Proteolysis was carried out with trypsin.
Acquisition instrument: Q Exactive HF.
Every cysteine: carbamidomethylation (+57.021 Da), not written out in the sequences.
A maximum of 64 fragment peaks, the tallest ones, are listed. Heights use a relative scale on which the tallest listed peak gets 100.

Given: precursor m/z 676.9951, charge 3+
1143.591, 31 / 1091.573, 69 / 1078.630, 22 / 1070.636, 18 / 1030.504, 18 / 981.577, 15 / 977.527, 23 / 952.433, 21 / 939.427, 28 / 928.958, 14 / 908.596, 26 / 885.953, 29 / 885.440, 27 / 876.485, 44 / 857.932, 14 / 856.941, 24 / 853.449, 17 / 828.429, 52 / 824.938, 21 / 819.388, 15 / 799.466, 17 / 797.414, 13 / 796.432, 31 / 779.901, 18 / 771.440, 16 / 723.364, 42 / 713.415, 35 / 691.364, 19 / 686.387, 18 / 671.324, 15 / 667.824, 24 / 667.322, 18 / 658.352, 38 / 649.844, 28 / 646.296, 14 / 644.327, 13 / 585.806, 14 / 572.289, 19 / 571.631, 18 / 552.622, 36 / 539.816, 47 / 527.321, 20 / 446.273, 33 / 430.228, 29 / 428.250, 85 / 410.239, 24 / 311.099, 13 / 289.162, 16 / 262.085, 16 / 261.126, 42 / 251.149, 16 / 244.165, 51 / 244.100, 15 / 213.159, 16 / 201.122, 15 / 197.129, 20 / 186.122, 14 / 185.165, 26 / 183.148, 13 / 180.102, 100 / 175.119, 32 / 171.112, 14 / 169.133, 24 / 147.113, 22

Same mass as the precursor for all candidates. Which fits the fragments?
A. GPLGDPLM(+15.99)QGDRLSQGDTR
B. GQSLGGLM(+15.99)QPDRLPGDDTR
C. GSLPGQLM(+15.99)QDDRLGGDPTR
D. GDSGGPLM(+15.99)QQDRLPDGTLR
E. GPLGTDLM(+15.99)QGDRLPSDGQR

Candidate D, GDSGGPLM(+15.99)QQDRLPDGTLR. A count of matched b and y ions gives 1 for A, 1 for B, 1 for C, 12 for D and 1 for E.

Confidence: 99%
Ions assigned:
175.119 y1
186.122 y3-H2O++
446.273 y4
585.806 y10++
649.844 y11++
658.352 y6
671.324 precursor-NH3+++
691.364 y12-CH4SO++
723.364 y12++
771.440 y7
779.901 y13++
796.432 y14-CH4SO++
824.938 y15-CH4SO++
828.429 y14++
853.449 y16-CH4SO++
856.941 y15++
885.440 y16++
928.958 y17++